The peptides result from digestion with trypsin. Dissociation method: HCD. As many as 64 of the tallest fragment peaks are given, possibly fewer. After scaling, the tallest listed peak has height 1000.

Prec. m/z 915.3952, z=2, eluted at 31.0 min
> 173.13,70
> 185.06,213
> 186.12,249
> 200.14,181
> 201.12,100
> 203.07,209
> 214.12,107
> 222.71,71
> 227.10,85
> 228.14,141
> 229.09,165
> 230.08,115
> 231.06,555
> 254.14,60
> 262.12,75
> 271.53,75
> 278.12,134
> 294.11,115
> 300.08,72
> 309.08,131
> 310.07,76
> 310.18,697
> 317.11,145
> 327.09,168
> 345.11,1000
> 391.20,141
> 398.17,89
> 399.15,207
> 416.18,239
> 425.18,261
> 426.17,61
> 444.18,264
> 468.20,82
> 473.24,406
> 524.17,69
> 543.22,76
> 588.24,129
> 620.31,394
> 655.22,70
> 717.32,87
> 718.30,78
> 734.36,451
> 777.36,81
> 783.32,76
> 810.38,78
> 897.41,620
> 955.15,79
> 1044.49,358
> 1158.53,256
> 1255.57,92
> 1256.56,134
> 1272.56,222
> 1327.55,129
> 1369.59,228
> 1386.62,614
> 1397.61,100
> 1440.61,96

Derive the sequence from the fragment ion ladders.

The 2+ precursor ion, m/z 915.3952, has neutral mass 1828.776 Da.

y fragments, read from the C-terminus, starting with one water and one proton (19.018):
y2 310.18: +291.16 = possibly K + Y
y3 473.24: +163.06 = Y
y4 620.31: +147.07 = F
y5 734.36: +114.05 = N
y6 897.41: +163.05 = Y
y7 1044.49: +147.08 = F
y8 1158.53: +114.04 = N
y9 1272.56: +114.03 = N
y10 1386.62: +114.06 = N
Subtract the last y ion from the whole peptide (MH+): 443.16 = a gap, not read here

b series read N-terminus first; origin at a proton (1.007):
b2 231.06: +230.05 = tentatively D + D
b3 345.11: +114.05 = N
b4 444.18: +99.07 = V

Reading, N- to C-terminus: {230.05}NVNNNFYNFY{291.16} (unresolved stretches are given as masses).

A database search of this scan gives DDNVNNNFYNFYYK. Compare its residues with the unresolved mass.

DD weighs 230.054, for the gap of 230.05.
YK weighs 291.158, for the gap of 291.16.
Peptide mass: 1828.769 Da (calculated).

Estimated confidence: 99%
Peaks accounted for: 186.12 int. NV-CO | 203.07 a2 | 214.12 int. NV | 229.09 int. NN | 230.08 int. DN | 231.06 b2 | 278.12 int. YN | 310.18 y2 | 317.11 a3 | 327.09 b3-H2O | 345.11 b3 | 416.18 a4 | 425.18 int. NFY | 426.17 b4-H2O | 444.18 b4 | 473.24 y3 | 588.24 int. YNFY | 620.31 y4 | 717.32 y5-NH3 | 734.36 y5 | 897.41 y6 | 1044.49 y7 | 1158.53 y8 | 1272.56 y9 | 1369.59 y10-NH3 | 1386.62 y10